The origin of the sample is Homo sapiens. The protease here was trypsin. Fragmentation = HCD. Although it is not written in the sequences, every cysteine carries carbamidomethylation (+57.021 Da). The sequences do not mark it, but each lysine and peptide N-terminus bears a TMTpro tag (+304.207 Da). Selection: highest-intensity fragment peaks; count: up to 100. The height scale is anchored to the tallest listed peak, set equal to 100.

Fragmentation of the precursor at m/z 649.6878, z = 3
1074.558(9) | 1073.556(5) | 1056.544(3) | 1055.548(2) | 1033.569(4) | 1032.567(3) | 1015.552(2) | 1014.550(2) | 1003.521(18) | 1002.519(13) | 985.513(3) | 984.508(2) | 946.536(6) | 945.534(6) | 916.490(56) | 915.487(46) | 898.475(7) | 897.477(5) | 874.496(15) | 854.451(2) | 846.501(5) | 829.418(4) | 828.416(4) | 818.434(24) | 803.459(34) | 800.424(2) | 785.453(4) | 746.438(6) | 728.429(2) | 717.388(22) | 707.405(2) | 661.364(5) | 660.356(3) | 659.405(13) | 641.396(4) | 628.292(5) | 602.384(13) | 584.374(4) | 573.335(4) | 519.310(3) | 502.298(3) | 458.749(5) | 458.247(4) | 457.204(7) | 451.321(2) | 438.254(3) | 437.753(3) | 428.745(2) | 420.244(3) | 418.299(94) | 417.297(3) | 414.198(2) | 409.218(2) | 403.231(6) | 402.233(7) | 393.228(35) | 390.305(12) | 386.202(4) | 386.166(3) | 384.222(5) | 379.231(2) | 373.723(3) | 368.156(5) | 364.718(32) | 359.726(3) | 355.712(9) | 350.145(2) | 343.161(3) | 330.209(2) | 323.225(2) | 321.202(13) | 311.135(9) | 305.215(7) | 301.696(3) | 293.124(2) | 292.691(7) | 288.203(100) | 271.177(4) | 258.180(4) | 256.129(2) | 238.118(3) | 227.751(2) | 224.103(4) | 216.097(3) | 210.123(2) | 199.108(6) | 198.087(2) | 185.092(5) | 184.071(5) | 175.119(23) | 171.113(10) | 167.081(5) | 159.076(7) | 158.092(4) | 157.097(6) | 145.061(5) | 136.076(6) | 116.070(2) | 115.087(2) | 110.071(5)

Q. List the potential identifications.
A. LPSGSGAASPTGSAVDIR [very high]

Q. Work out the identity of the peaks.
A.
mz,ion
145.061,internal SG
157.097,internal PS-CO
158.092,y1-NH3
159.076,internal AS
167.081,internal PS-H2O
171.113,internal AV
175.119,y1
185.092,internal PS
198.087,internal SGA-H2O
199.108,internal PT
216.097,internal SGA
238.118,internal ASP-H2O
256.129,internal ASP
271.177,y2-NH3
288.203,y2
305.215,cleaved tag
343.161,internal SPTG
386.166,internal PSGSG
386.202,y3-NH3
390.305,a1
403.231,y3
414.198,internal PTGSA
418.299,b1
457.204,internal PSGSGA
458.247,y9(2+)
502.298,y4
573.335,y5
584.374,b3-H2O
602.384,b3
641.396,b4-H2O
659.405,b4
717.388,y7
728.429,b5-H2O
746.438,b5
785.453,b6-H2O
800.424,y8-H2O
803.459,b6
818.434,y8
846.501,a7
874.496,b7
897.477,y9-H2O
915.487,y9
945.534,b8
946.536,b8 M+1
984.508,y10-H2O
1002.519,y10
1014.550,b9-H2O
1015.552,b9-H2O M+1
1032.567,b9
1033.569,b9 M+1
1055.548,y11-H2O
1073.556,y11